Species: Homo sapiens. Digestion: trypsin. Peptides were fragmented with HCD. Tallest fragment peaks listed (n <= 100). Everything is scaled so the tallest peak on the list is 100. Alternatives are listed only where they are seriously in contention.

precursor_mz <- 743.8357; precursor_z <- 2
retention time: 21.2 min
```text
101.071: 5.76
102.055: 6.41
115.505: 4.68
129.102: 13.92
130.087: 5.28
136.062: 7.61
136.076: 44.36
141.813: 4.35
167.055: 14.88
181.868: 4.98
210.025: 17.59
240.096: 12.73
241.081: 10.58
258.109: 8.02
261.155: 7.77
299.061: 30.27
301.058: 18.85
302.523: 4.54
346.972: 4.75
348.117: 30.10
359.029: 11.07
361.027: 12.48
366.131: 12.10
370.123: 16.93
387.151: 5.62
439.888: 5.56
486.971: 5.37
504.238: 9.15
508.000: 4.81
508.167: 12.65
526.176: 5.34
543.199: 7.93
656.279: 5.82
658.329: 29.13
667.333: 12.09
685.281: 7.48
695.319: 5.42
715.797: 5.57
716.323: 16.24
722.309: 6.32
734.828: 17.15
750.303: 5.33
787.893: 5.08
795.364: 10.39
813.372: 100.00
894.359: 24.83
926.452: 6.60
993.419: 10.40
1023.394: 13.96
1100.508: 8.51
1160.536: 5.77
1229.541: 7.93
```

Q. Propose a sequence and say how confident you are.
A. QEESSLPPDNENK
Est. probability: 99%

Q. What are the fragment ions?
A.
a1+: 101.071
immonium E: 102.055
y1-H2O+: 129.102
y1-NH3+: 130.087
b2-H2O+: 240.096
b2-NH3+: 241.081
b2+: 258.109
y2+: 261.155
b3-NH3+: 370.123
b3+: 387.151
y4+: 504.238
b5-H2O+: 543.199
b6-H2O+: 656.279
y6+: 716.323
prec-H2O++: 734.828
y7-H2O+: 795.364
y7+: 813.372
y8+: 926.452
y10+: 1100.508
y11+: 1229.541

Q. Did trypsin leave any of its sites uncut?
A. It has none.

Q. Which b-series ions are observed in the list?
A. b2 and b3.

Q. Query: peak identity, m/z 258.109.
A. The peak at m/z 258.109 belongs to b2+, i.e. the first 2 residues (QE), charge 1+.

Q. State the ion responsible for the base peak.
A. m/z 813.372 is identified as y7+, representing the last 7 residues (PPDNENK), charge 1+.